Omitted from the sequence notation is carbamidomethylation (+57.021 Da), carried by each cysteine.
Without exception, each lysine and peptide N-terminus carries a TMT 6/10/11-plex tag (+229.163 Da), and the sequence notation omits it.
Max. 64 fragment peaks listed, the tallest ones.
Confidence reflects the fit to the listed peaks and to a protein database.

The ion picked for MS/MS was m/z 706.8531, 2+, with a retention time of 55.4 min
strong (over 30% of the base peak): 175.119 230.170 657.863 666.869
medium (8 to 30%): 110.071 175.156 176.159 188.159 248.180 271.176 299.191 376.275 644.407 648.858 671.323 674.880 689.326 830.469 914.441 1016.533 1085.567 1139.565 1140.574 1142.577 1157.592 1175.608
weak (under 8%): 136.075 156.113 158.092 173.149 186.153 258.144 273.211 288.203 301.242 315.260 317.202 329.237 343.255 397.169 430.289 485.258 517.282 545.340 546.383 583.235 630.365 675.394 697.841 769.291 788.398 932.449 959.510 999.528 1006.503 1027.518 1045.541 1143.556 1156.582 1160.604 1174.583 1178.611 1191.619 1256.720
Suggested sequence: S(ph)GEGEVSGLLR
Reliability: 99%
Other possibilities: none
PTMs: phosphorylation on S1; Formula: C53[13C]4H99N15[15N]O23P; Theoretical neutral mass: 1411.6911 Da; Cleavages seen: 7 of 10; Protein: Transcription intermediary factor 1-beta (Trim28, Q62318); Protein's organism: Mus musculus; Residues whose order the peaks leave open: G4-E5, S7-L9
Fragment ions: whole tag (230.17), parent-H3PO4++ (657.86), y1 (175.12), y8 (830.47), y2-NH3 (271.18), b8-H3PO4 (914.44), y10 (1016.53), y6 (644.41), b5-H3PO4 (671.32), b5 (769.29), y1-NH3 (158.09), y2 (288.20), y5 (545.34), parent-H2O++ (697.84), b9-H3PO4 (1027.52), b1 (397.17), b3-H3PO4 (485.26), internal SGL (258.14), b3 (583.24), y9 (959.51)

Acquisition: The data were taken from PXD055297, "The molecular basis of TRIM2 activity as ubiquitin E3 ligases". Species in the dataset: Homo sapiens and Mus musculus. Sample conditions: method: TMT isobaric labelling, high pH reversed-phase fractionation, nanoLC-MS/MS DDA; fraction: fraction 3. Digested with trypsin. Which fragmentation method? HCD.